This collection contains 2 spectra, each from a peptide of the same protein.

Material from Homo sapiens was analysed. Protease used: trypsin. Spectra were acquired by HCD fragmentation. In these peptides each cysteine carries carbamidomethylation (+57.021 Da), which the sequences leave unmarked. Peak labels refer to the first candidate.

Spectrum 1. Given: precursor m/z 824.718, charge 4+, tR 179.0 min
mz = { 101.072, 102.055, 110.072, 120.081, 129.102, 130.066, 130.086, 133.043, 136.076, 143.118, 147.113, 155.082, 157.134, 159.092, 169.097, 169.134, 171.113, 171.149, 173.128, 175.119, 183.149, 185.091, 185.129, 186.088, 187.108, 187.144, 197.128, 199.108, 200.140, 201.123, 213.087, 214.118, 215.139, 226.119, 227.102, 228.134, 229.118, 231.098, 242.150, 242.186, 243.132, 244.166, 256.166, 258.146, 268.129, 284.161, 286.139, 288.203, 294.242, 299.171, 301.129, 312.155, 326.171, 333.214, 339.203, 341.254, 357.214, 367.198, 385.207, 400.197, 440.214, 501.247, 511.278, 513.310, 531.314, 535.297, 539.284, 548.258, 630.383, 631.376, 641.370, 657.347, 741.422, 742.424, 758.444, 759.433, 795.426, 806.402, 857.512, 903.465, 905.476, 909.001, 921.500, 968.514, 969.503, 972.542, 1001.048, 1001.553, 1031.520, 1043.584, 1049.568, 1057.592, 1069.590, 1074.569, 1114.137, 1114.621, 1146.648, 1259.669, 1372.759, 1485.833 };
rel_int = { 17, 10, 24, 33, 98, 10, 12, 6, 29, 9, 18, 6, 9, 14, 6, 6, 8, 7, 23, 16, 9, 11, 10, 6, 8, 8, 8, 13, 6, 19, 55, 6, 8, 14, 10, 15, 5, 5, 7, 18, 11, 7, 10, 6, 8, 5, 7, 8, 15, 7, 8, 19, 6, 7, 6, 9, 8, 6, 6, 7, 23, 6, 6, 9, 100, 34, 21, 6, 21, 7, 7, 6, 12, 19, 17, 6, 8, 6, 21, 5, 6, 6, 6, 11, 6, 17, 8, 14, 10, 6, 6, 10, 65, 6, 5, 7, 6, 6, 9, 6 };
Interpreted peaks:
mz,ion
147.113,y_1 +K
333.214,y_3 +SV
531.314,y_5 +PT
630.383,y_6 +V
758.444,y_7 +Q
857.512,y_8 +V
972.542,y_9 +D
1069.590,y_10 +P
535.297,y_10++
242.186,b_2 +IK
341.254,b_3 +V
641.370,b_5 +NW
742.424,b_6 +T
968.514,b_8 +PE
795.426,b_13++
1001.048,b_17++
1057.592,b_18++ +L
1114.137,b_19++ +L
129.102,y_1-H2O
130.086,y_1-NH3
513.310,y_5-H2O
741.422,y_7-NH3
268.129,internal PTS-H2O
286.139,internal PTS
299.171,internal LQG
312.155,internal PDV
326.171,internal LPD
385.207,internal VPTS
400.197,internal VNW
440.214,internal PDVQ
501.247,internal VNWT
539.284,internal PDVQV
101.072,Imm-Q
102.055,Imm-E
110.072,Imm-H
159.092,Imm-W
1001.553,b_17++ iso1
Candidate peptides:
1. IKVNWTPEINKEHLLQGLLPDVQVPTSVK (confidence 0.99)

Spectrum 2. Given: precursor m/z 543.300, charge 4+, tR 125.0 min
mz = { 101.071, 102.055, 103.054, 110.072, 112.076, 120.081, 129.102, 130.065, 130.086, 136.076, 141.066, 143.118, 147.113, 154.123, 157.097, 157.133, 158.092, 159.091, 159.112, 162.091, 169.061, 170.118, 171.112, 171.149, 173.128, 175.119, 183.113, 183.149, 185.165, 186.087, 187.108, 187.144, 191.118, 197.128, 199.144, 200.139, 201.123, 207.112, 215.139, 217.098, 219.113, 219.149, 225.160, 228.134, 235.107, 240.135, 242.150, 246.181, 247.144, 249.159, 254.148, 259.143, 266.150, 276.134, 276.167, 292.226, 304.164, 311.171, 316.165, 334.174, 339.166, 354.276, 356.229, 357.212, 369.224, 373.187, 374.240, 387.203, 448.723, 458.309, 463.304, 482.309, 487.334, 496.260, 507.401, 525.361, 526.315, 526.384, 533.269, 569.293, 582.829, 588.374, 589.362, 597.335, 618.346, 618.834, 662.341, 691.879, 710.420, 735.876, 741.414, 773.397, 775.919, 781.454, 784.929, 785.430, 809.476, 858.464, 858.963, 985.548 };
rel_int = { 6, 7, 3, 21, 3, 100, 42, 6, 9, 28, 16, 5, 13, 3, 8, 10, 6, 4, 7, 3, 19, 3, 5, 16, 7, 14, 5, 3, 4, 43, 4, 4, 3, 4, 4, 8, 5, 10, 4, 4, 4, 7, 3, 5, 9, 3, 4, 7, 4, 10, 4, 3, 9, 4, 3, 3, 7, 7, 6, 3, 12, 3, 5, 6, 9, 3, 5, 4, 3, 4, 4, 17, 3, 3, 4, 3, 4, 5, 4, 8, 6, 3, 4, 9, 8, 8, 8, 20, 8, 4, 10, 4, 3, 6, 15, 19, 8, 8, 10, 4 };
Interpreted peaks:
mz,ion
147.113,y_1 +K
246.181,y_2 +V
374.240,y_3 +Q
588.374,y_5 +TL
582.829,y_10++
618.346,y_11++ +A
691.879,y_12++ +F
741.414,y_13++ +V
784.929,y_14++ +S
858.464,y_15++ +F
186.087,b_2 +AN
129.102,y_1-H2O
130.086,y_1-NH3
356.229,y_3-H2O
357.212,y_3-NH3
775.919,y_14-H2O++
169.061,b_2-NH3
339.166,b_4-NH3
158.092,a_2
304.164,internal GVF
316.165,internal FAP
334.174,internal VFS
101.071,Imm-Q
102.055,Imm-E
110.072,Imm-H
120.081,Imm-F
785.430,y_14++ iso1
858.963,y_15++ iso1
Candidate peptides:
1. ANLGVFSVFAPRGEHTLQVK (confidence 0.99)

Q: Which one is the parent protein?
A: Structural maintenance of chromosomes flexible hinge domain-containing protein 1 (SMCHD1, A6NHR9).